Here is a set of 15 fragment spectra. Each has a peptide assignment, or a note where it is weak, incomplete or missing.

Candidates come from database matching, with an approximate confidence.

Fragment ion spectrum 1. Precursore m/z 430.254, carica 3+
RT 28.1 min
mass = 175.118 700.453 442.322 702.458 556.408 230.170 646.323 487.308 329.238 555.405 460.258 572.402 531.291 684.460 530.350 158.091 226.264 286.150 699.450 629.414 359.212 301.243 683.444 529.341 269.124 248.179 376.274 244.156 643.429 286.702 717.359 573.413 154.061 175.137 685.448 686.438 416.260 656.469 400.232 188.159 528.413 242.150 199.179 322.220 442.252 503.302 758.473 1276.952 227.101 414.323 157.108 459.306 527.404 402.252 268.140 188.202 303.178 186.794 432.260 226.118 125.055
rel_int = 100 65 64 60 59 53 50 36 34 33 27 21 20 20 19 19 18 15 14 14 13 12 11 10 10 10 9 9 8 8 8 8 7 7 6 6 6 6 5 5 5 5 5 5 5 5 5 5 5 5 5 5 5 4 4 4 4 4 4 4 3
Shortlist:
1) [TMT6plex]-ETADAIT[Dehydrated]K[TMT6plex], probability 90%
Order taken from the database: none
Assignments: 376.274 = y1, 459.306 = y2, 572.402 = y3, 286.702 = y3²⁺, 643.429 = y4, 322.220 = y4²⁺, 359.212 = b1, 460.258 = b2, 531.291 = b3, 646.323 = b4, 717.359 = b5, 442.252 = b2-H2O, 432.260 = a2, 503.302 = a3, 230.170 = tag ion

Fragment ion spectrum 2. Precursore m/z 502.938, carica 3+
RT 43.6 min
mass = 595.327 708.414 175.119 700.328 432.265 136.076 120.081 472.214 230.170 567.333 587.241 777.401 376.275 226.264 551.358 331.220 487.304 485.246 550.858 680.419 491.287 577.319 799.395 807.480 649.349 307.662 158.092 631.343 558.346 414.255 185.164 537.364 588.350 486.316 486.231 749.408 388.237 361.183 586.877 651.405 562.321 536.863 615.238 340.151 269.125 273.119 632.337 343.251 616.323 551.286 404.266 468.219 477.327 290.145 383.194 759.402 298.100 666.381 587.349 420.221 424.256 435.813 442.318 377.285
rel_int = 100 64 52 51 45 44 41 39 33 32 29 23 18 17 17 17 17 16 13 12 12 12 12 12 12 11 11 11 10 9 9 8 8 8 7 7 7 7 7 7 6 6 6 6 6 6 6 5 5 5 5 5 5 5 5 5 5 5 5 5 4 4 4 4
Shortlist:
1) [TMT6plex]-TTYLVLDE[Dehydrated]ADR, probability 85%
Order taken from the database: none
Assignments: 175.119 = y1, 290.145 = y2, 361.183 = y3, 472.214 = y4, 587.241 = y5, 700.328 = y6, 799.395 = y7, 331.220 = b1, 432.265 = b2, 595.327 = b3, 708.414 = b4, 807.480 = b5, 158.092 = y1-NH3, 273.119 = y2-NH3, 414.255 = b2-H2O, 577.319 = b3-H2O, 404.266 = a2, 567.333 = a3, 680.419 = a4, 340.151 = internal LDE[Dehydrated], 136.076 = imm Y, 230.170 = tag ion

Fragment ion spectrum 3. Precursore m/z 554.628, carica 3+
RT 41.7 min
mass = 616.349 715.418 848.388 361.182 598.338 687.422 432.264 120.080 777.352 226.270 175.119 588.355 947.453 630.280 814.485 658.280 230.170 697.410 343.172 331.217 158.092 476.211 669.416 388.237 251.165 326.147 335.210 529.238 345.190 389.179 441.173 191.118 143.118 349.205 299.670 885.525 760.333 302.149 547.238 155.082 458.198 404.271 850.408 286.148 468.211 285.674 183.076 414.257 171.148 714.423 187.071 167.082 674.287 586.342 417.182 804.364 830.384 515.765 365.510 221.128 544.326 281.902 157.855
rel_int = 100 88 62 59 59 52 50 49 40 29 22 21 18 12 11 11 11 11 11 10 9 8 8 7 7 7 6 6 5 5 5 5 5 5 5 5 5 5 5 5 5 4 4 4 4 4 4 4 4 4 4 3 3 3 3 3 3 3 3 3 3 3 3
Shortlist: no peptide assigned

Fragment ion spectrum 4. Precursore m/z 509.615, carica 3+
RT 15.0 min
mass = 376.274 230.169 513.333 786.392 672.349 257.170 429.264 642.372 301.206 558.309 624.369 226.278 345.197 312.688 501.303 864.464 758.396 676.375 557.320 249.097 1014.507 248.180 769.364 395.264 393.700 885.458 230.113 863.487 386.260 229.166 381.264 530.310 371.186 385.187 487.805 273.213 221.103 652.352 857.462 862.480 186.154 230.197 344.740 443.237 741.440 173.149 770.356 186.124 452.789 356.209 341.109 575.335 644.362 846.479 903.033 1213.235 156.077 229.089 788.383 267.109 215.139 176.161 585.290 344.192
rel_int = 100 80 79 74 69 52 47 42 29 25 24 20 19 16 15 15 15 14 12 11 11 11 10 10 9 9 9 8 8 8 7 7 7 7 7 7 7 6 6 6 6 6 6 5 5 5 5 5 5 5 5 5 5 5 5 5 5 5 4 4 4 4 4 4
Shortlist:
1) [TMT6plex]-AQQN[Deamidated]NVEHK[TMT6plex], probability 70%
2) [TMT6plex]-AQQ[Deamidated]NNVEHK[TMT6plex], probability 25%
Positional isomers that this scan does not fully resolve.
Assignments, taking the likeliest candidate: 376.274 = y1, 513.333 = y2, 257.170 = y2²⁺, 642.372 = y3, 741.440 = y4, 301.206 = b1, 429.264 = b2, 557.320 = b3, 672.349 = b4, 786.392 = b5, 885.458 = b6, 1014.507 = b7, 624.369 = y3-H2O, 312.688 = y3-H2O²⁺, 769.364 = b5-NH3, 273.213 = a1, 758.396 = a5, 857.462 = a6, 249.097 = internal EH-H2O, 267.109 = internal EH, 230.169 = tag ion

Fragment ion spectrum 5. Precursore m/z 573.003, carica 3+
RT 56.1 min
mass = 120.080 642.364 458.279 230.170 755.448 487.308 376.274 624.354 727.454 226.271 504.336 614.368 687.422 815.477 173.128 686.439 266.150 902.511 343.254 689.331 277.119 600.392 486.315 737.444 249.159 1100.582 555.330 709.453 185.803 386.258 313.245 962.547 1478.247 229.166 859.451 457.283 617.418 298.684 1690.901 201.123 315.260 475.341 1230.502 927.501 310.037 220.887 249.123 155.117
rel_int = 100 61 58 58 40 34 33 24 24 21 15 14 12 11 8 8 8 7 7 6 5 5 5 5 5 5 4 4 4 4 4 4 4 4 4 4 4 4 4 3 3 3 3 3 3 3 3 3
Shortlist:
1) [TMT6plex]-LDPSIFES[Dehydrated]LQK[TMT6plex], probability 80%
2) [TMT6plex]-LDPSIFE[Dehydrated]SLQK[TMT6plex], probability 5%
Positional isomers that this scan does not fully resolve.
Assignments, taking the likeliest candidate: 376.274 = y1, 504.336 = y2, 617.418 = y3, 686.439 = y4, 815.477 = y5, 962.547 = y6, 343.254 = b1, 458.279 = b2, 555.330 = b3, 642.364 = b4, 755.448 = b5, 902.511 = b6, 1100.582 = b8, 487.308 = y2-NH3, 600.392 = y3-NH3, 624.354 = b4-H2O, 737.444 = b5-H2O, 315.260 = a1, 614.368 = a4, 727.454 = a5, 173.128 = internal SI-CO, 201.123 = internal SI, 249.123 = internal FE-CO, 277.119 = internal FE, 120.080 = imm F, 230.170 = tag ion

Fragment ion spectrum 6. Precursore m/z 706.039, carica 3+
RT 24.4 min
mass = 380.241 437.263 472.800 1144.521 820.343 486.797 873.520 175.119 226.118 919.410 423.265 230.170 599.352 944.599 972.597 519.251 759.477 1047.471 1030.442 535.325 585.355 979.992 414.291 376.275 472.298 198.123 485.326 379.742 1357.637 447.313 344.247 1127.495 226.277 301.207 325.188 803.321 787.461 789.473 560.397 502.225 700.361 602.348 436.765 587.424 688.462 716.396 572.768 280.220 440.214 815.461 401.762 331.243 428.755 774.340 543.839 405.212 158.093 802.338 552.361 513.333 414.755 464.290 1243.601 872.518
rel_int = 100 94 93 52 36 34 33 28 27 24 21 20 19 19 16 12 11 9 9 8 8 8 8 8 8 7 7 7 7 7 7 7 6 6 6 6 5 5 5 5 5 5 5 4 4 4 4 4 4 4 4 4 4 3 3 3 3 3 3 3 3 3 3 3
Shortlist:
1) [TMT6plex]-K[TMT6plex]GDNVPQVN[Deamidated]GENTER, probability 75%
Assignments: 175.119 = y1, 405.212 = y3, 519.251 = y4, 820.343 = y7, 919.410 = y8, 1047.471 = y9, 1144.521 = y10, 572.768 = y10²⁺, 1243.601 = y11, 1357.637 = y12, 587.424 = b1, 759.477 = b3, 380.241 = b3²⁺, 873.520 = b4, 437.263 = b4²⁺, 972.597 = b5, 486.797 = b5²⁺, 535.325 = b6²⁺, 599.352 = b7²⁺, 158.093 = y1-NH3, 502.225 = y4-NH3, 802.338 = y7-H2O, 803.321 = y7-NH3, 1030.442 = y9-NH3, 1127.495 = y10-NH3, 428.755 = b4-NH3²⁺, 944.599 = a5, 700.361 = precursor-NH3³⁺, 198.123 = internal PQ-CO, 226.118 = internal PQ, 325.188 = internal VPQ, 440.214 = internal PQVN[Deamidated], 230.170 = tag ion

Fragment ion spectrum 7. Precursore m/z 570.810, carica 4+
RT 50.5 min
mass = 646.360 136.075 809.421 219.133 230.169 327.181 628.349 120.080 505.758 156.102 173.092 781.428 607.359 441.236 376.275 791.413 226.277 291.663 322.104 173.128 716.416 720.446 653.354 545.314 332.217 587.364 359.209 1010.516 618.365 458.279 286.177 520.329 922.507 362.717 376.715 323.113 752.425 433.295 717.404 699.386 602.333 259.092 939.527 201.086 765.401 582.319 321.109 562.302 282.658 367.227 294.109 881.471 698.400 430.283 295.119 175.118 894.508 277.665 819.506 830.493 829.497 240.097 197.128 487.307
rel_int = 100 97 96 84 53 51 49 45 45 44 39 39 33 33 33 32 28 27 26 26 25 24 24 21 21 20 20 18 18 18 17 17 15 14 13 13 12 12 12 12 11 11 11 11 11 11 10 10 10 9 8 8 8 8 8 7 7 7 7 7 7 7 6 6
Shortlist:
1) [TMT6plex]-HSQAVEELAEQLEQT[Dehydrated]K[TMT6plex], probability 85%
Order taken from the database: S2-Q3, A9-Q11, Q14-T15
Assignments: 376.275 = y1, 587.364 = y3, 716.416 = y4, 829.497 = y5, 367.227 = b1, 582.319 = b3, 291.663 = b3²⁺, 653.354 = b4, 327.181 = b4²⁺, 752.425 = b5, 376.715 = b5²⁺, 881.471 = b6, 441.236 = b6²⁺, 1010.516 = b7, 505.758 = b7²⁺, 562.302 = b8²⁺, 698.400 = y4-H2O, 699.386 = y4-NH3, 282.658 = b3-H2O²⁺, 230.169 = tag ion

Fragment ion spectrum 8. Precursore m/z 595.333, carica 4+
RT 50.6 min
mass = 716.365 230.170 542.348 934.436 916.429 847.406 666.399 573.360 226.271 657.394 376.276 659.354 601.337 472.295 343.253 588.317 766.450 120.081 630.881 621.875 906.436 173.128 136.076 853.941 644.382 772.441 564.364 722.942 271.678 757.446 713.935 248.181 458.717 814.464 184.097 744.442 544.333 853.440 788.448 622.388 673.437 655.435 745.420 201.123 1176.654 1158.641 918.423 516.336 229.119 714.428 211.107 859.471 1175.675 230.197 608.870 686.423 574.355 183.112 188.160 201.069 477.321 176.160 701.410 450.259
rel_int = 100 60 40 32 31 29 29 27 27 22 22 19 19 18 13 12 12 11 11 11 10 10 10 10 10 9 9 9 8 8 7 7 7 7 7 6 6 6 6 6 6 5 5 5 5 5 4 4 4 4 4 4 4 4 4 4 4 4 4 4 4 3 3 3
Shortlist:
1) [TMT6plex]-LEEDMSLADK[TMT6plex]DLT[Dehydrated]TK[TMT6plex], probability 80%
2) [TMT6plex]-LEEDMSLADK[TMT6plex]DLTT[Dehydrated]K[TMT6plex], probability 10%
Positional isomers that this scan does not fully resolve.
Assignments, taking the likeliest candidate: 376.276 = y1, 477.321 = y2, 673.437 = y4, 573.360 = y6²⁺, 630.881 = y7²⁺, 666.399 = y8²⁺, 722.942 = y9²⁺, 766.450 = y10²⁺, 343.253 = b1, 472.295 = b2, 601.337 = b3, 716.365 = b4, 847.406 = b5, 934.436 = b6, 853.440 = b11²⁺, 542.348 = y3-H2O, 271.678 = y3-H2O²⁺, 655.435 = y4-H2O, 564.364 = y6-H2O²⁺, 621.875 = y7-H2O²⁺, 657.394 = y8-H2O²⁺, 713.935 = y9-H2O²⁺, 714.428 = y9-NH3²⁺, 757.446 = y10-H2O²⁺, 916.429 = b6-H2O, 906.436 = a6, 173.128 = internal SL-CO, 183.112 = internal SL-H2O, 201.123 = internal SL, 229.119 = internal DL, 588.317 = internal DK[TMT6plex]D, 659.354 = internal ADK[TMT6plex]D, 230.170 = tag ion, 853.941 = b11²⁺ iso1

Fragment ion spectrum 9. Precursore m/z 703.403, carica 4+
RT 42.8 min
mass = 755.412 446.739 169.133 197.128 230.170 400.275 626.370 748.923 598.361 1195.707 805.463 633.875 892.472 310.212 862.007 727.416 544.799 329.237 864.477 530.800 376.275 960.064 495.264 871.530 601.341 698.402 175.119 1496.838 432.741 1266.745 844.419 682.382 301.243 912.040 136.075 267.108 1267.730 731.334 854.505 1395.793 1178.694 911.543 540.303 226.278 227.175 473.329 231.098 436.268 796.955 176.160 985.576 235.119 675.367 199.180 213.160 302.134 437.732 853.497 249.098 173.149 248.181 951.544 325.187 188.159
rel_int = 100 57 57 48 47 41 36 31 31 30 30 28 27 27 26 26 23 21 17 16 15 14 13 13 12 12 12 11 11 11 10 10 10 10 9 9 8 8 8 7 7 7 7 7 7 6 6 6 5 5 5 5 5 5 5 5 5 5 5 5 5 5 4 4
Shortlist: unassigned

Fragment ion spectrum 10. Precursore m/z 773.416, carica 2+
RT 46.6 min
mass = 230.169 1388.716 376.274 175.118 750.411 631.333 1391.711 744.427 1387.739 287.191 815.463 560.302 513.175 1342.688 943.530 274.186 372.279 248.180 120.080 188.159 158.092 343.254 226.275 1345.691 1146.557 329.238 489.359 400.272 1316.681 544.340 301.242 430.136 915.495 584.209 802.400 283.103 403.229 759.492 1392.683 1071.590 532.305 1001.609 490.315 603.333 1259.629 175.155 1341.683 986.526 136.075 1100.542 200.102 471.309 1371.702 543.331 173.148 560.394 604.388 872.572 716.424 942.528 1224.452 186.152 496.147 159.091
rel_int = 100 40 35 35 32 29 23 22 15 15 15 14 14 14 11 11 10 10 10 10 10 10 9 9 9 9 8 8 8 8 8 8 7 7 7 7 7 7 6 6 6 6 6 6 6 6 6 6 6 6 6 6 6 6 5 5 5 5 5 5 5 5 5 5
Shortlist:
1) [TMT6plex]-GLC[Carbamidomethyl]AIAQAES[Formyl]LR, probability 85%
Order taken from the database: A8-E9, S10-L11
Assignments: 175.118 = y1, 403.229 = y3, 802.400 = y7, 915.495 = y8, 986.526 = y9, 1146.557 = y10, 1259.629 = y11, 287.191 = b1, 400.272 = b2, 560.302 = b3, 631.333 = b4, 744.427 = b5, 815.463 = b6, 943.530 = b7, 1371.702 = b11, 158.092 = y1-NH3, 372.279 = a2, 532.305 = a3, 230.169 = tag ion

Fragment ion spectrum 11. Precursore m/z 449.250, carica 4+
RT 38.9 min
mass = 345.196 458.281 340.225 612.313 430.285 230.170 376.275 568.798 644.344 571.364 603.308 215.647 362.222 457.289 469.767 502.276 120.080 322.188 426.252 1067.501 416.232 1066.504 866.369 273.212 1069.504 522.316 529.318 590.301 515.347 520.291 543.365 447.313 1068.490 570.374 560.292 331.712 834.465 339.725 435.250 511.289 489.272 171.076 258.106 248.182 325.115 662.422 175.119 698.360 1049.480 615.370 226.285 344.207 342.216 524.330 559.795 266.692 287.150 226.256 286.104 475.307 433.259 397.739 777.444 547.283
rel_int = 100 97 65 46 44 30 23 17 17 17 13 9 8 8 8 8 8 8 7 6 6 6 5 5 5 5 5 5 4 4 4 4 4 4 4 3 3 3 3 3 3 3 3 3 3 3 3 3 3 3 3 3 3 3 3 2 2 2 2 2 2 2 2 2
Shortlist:
1) [TMT6plex]-DIISD[Dehydrated]TSGDFRK[TMT6plex], probability 45%
2) [TMT6plex]-DIISDT[Dehydrated]SGDFRK[TMT6plex], probability 35%
3) [TMT6plex]-DIIS[Dehydrated]DTSGDFRK[TMT6plex], probability 5%
Positional isomers that this scan does not fully resolve.
Assignments, taking the likeliest candidate: 376.275 = y1, 266.692 = y2²⁺, 340.225 = y3²⁺, 397.739 = y4²⁺, 426.252 = y5²⁺, 469.767 = y6²⁺, 520.291 = y7²⁺, 568.798 = y8²⁺, 612.313 = y9²⁺, 345.196 = b1, 458.281 = b2, 571.364 = b3, 515.347 = y2-NH3, 662.422 = y3-NH3, 331.712 = y3-NH3²⁺, 777.444 = y4-NH3, 834.465 = y5-NH3, 511.289 = y7-H2O²⁺, 559.795 = y8-H2O²⁺, 603.308 = y9-H2O²⁺, 430.285 = a2, 543.365 = a3, 286.104 = internal SD[Dehydrated]T, 120.080 = imm F, 230.170 = tag ion

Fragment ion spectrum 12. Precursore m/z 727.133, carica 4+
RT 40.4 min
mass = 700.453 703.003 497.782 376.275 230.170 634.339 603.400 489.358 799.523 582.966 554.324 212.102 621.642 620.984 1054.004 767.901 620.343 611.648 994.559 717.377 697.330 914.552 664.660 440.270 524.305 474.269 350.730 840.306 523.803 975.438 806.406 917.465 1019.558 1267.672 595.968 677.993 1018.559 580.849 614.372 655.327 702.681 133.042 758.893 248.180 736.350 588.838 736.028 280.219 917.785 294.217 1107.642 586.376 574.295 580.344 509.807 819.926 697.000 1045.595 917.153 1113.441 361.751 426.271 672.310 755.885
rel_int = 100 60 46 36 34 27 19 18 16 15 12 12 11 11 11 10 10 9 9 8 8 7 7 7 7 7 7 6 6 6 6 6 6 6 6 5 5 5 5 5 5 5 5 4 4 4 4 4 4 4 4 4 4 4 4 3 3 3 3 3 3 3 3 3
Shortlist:
1) [TMT6plex]-K[TMT6plex]YEDIC[Carbamidomethyl]PSTH[Carbamidomethyl]NMDVPNIK[TMT6plex], probability 70%
Assignments: 376.275 = y1, 489.358 = y2, 603.400 = y3, 700.453 = y4, 350.730 = y4²⁺, 799.523 = y5, 914.552 = y6, 1045.595 = y7, 819.926 = y12²⁺, 294.217 = b1²⁺, 440.270 = b3²⁺, 994.559 = b4, 497.782 = b4²⁺, 1107.642 = b5, 554.324 = b5²⁺, 1267.672 = b6, 634.339 = b6²⁺, 582.966 = b10³⁺, 620.984 = b11³⁺, 664.660 = b12³⁺, 1054.004 = b13²⁺, 703.003 = b13³⁺, 736.028 = b14³⁺, 586.376 = y3-NH3, 717.377 = b8-H2O²⁺, 767.901 = b9-H2O²⁺, 212.102 = internal PN, 133.042 = imm C(cam), 230.170 = tag ion

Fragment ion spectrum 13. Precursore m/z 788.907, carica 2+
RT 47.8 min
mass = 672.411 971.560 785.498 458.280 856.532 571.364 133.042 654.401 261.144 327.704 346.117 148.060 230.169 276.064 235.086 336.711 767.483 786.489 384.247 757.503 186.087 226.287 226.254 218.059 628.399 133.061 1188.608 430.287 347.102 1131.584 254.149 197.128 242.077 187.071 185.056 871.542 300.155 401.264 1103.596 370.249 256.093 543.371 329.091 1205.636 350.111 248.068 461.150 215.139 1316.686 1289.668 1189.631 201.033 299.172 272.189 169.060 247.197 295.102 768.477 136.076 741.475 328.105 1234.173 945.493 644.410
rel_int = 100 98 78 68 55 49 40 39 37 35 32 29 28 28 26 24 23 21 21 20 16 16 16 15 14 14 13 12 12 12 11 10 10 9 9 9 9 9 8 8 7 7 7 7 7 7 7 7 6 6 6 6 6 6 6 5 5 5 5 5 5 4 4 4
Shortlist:
1) [TMT6plex]-K[Succinyl]ITIADC[Carbamidomethyl]GQLE, probability 90%
Order taken from the database: none
Assignments: 148.060 = y1, 261.144 = y2, 458.280 = b1, 571.364 = b2, 672.411 = b3, 785.498 = b4, 856.532 = b5, 971.560 = b6, 1131.584 = b7, 1188.608 = b8, 654.401 = b3-H2O, 767.483 = b4-H2O, 430.287 = a1, 543.371 = a2, 644.410 = a3, 757.503 = a4, 1103.596 = a7, 186.087 = internal GQ, 187.071 = internal AD, 197.128 = internal IT-H2O, 215.139 = internal IT, 218.059 = internal C[Carbamidomethyl]G, 248.068 = internal DC[Carbamidomethyl]-CO, 276.064 = internal DC[Carbamidomethyl], 299.172 = internal GQL, 300.155 = internal IAD, 346.117 = internal C[Carbamidomethyl]GQ, 347.102 = internal ADC[Carbamidomethyl], 133.042 = imm C(cam), 230.169 = tag ion

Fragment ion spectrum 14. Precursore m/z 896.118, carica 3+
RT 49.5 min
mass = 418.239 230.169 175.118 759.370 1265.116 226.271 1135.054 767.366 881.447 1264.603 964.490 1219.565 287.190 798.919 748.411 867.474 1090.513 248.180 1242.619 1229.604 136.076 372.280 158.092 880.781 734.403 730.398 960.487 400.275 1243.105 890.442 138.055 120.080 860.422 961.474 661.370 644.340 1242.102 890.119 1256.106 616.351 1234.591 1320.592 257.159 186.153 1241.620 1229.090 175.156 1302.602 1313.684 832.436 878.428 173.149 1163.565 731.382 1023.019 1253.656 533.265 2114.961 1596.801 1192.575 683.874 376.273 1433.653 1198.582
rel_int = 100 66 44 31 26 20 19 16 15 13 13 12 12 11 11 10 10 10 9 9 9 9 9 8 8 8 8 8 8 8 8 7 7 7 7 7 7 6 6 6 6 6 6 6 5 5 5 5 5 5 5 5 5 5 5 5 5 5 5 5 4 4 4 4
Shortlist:
1) [TMT6plex]-GLS[Formyl]EDTTEETLK[TMT6plex]ESFDGSVR, probability 85%
Order taken from the database: S3-E4, K12-E13, S14-F15, S18-V19
Assignments: 175.118 = y1, 418.239 = y4, 533.265 = y5, 767.366 = y7, 1253.656 = y9, 683.874 = y10²⁺, 734.403 = y11²⁺, 798.919 = y12²⁺, 964.490 = y15²⁺, 287.190 = b1, 400.275 = b2, 644.340 = b4, 759.370 = b5, 860.422 = b6, 961.474 = b7, 1090.513 = b8, 1219.565 = b9, 1320.592 = b10, 960.487 = b13²⁺, 1135.054 = b16²⁺, 1163.565 = b17²⁺, 158.092 = y1-NH3, 257.159 = y2-NH3, 1302.602 = b10-H2O, 1198.582 = b18-NH3²⁺, 372.280 = a2, 616.351 = a4, 890.119 = precursor-H2O³⁺, 890.442 = precursor-NH3³⁺, 120.080 = imm F, 230.169 = tag ion

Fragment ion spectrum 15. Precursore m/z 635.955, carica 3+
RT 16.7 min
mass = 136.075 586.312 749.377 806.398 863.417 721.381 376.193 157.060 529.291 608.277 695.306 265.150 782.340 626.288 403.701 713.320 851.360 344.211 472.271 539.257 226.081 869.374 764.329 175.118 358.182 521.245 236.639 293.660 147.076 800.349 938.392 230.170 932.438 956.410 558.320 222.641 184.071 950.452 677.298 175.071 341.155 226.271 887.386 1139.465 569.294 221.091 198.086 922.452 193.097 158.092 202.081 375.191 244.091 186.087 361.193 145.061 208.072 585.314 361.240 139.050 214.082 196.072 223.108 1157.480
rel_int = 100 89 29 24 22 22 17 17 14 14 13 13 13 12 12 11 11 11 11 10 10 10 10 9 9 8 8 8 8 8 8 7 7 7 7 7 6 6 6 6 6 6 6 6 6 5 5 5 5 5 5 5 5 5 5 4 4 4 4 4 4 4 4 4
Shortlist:
1) [TMT6plex]-NQGGYGGSSSSS[Dehydrated]SYGSGR, probability 30%
2) [TMT6plex]-NQGGYGGSSSSSS[Dehydrated]YGSGR, probability 20%
3) [TMT6plex]-NQGGYGGSSSSSSYGS[Dehydrated]GR, probability 15%
4) [TMT6plex]-NQGGYGGSSSS[Dehydrated]SSYGSGR, probability 15%
Positional isomers that this scan does not fully resolve.
Assignments, taking the likeliest candidate: 175.118 = y1, 376.193 = y4, 539.257 = y5, 626.288 = y6, 695.306 = y7, 782.340 = y8, 869.374 = y9, 956.410 = y10, 1157.480 = y13, 344.211 = b1, 472.271 = b2, 529.291 = b3, 586.312 = b4, 749.377 = b5, 806.398 = b6, 863.417 = b7, 950.452 = b8, 158.092 = y1-NH3, 358.182 = y4-H2O, 521.245 = y5-H2O, 608.277 = y6-H2O, 677.298 = y7-H2O, 764.329 = y8-H2O, 851.360 = y9-H2O, 938.392 = y10-H2O, 1139.465 = y13-H2O, 932.438 = b8-H2O, 558.320 = a4, 721.381 = a5, 922.452 = a8, 139.050 = internal SS[Dehydrated]-H2O, 145.061 = internal GS, 147.076 = internal SS-CO, 157.060 = internal SS[Dehydrated], 175.071 = internal SS, 184.071 = internal GGS-H2O, 186.087 = internal QG, 193.097 = internal GY-CO, 202.081 = internal GGS, 221.091 = internal GY, 226.081 = internal SSS[Dehydrated]-H2O, 244.091 = internal SSS[Dehydrated], 136.075 = imm Y, 230.170 = tag ion

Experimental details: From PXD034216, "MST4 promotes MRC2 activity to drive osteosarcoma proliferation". The biological source of the sample is Homo sapiens. Experimental condition: strain: SaOS-2; material: osteosarcoma cells; tmt mix: MST4 overexpression and empty vector control, three replicates each. Protease for the digest: trypsin. Which instrument and fragmentation? Orbitrap Fusion and HCD.